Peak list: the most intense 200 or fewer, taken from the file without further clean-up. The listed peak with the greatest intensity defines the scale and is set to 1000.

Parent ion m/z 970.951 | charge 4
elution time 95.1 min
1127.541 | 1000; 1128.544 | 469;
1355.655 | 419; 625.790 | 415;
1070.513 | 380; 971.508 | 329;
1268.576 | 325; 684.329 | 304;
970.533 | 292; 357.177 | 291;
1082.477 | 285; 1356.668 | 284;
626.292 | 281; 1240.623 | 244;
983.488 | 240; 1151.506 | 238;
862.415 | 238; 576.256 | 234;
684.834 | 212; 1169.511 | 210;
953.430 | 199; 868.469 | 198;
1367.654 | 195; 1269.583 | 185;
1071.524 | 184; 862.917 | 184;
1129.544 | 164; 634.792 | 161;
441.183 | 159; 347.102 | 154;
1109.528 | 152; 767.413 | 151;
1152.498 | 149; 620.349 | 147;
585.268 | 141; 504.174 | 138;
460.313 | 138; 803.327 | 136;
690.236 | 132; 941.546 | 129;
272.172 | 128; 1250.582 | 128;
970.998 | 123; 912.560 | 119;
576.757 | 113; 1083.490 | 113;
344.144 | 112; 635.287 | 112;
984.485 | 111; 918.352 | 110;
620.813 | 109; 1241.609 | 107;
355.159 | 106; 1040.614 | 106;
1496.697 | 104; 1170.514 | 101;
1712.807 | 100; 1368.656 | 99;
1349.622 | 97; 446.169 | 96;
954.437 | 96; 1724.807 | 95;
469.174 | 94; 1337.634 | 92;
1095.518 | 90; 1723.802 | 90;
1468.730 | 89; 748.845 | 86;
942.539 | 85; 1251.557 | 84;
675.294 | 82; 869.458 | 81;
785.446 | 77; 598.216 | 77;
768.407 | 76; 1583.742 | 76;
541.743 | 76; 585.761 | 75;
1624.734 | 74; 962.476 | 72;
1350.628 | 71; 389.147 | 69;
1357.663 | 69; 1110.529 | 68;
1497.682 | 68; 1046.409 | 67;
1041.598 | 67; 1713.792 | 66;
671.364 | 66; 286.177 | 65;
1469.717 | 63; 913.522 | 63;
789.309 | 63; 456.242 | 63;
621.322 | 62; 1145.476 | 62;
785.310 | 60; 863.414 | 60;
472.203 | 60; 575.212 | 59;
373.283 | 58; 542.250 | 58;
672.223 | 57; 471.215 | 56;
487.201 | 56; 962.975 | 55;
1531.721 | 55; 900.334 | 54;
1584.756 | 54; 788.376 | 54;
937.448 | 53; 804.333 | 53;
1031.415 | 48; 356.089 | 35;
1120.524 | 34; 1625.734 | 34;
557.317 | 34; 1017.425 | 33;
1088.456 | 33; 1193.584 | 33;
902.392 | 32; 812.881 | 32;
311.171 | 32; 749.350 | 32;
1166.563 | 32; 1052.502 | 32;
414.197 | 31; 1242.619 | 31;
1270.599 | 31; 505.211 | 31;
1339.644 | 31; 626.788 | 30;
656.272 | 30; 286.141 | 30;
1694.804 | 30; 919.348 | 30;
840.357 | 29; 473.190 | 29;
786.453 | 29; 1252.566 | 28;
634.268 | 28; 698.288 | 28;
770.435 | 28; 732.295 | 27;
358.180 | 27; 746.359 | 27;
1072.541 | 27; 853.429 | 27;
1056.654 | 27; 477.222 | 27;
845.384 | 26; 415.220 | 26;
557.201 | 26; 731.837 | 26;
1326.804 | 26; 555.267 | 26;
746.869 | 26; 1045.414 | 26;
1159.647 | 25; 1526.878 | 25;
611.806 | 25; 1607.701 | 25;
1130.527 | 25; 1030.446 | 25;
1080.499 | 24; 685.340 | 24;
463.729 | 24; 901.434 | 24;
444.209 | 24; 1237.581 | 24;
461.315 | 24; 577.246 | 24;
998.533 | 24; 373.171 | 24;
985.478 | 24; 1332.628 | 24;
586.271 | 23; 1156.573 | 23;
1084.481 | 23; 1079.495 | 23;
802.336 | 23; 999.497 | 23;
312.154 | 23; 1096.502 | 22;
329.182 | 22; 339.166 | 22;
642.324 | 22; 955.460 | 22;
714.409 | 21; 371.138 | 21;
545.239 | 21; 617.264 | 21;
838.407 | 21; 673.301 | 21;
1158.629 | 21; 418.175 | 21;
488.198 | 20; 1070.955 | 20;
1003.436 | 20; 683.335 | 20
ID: C(pyrocam)PDIENKIESVVEQVGEC(cam)VEDIDLGSDTFC(cam)SLIK
Match probability: 0.70
Competing matches: anything else, probability 0.30
Explained peaks: int. VGE = 286.14, int. SVV = 286.18, int. IEN-18 = 339.17, int. VED = 344.14, int. GEC(cam) = 347.10, b3 = 356.09, int. IEN = 357.18, int. IEN M+1 = 358.18, int. EC(cam)V-18 = 371.14, int. DLGS = 373.17, y3 = 373.28, int. EC(cam)V = 389.15, int. EQVG = 414.20, int. ESVV = 415.22, a4 = 441.18, int. VGEC(cam) = 446.17, int. VVEQ = 456.24, y4 = 460.31, y4 M+1 = 461.32, b4 = 469.17, int. DIEN = 472.20, int. EDID = 473.19, b8^2 = 477.22, int. C(cam)VED = 504.17, b9^2 = 541.74, b9^2 M+1 = 542.25, y10-18^2 = 555.27, b10-18^2 = 576.26, b10-18^2 M+1 = 576.76, b10^2 = 585.27, b5 = 598.22, y11-18^2 = 611.81, y5 = 620.35, y11^2 = 620.81, b11-18^2 = 625.79, b11-18^2 M+1 = 626.29, b11-18^2 M+2 = 626.79, b11^2 = 634.79, b12^2 = 684.33, b12^2 M+1 = 684.83, b12^2 M+2 = 685.34, b13^2 = 748.85, b13^2 M+1 = 749.35, y6 = 767.41, b14^2 = 812.88, b7 = 840.36, b15^2 = 862.42, b15^2 M+1 = 862.92, b15^2 M+2 = 863.41, y7 = 868.47, b8 = 953.43, b8 M+1 = 954.44, b17^2 = 955.46, y8 = 983.49, y8 M+1 = 984.49, y9-18 = 1052.50, y9 = 1070.51, y19-17^2 = 1070.96, y9 M+1 = 1071.52, y19^2 = 1079.50, b9 = 1082.48, y10-18 = 1109.53, y10-18 M+1 = 1110.53, y20-17^2 = 1120.52, y10 = 1127.54, y10 M+1 = 1128.54, y10 M+2 = 1129.54, b10-18 = 1151.51, b10 = 1169.51, b10 M+1 = 1170.51, y11 = 1240.62, b11-18 = 1250.58, b11-17 = 1251.56, b11-17 M+1 = 1252.57, b11 = 1268.58, b11 M+1 = 1269.58, y12-18 = 1337.63, b12-18 = 1349.62, b12-18 M+1 = 1350.63, y12 = 1355.66, y12 M+1 = 1356.67, y12 M+2 = 1357.66, b12 = 1367.65, b12 M+1 = 1368.66, y13 = 1468.73, b13 = 1496.70, y14 = 1583.74, y14 M+1 = 1584.76, b14-17 = 1607.70, b14 = 1624.73, b14 M+1 = 1625.73, y15-18 = 1694.80, y15 = 1712.81, b15 = 1723.80, b15 M+1 = 1724.81

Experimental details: The origin of the sample is Psylliodes chrysocephalus. Sample details: material: whole body, adult females (pool of 4). Digestion protease: trypsin. Instrument = Q Exactive; fragmentation = HCD.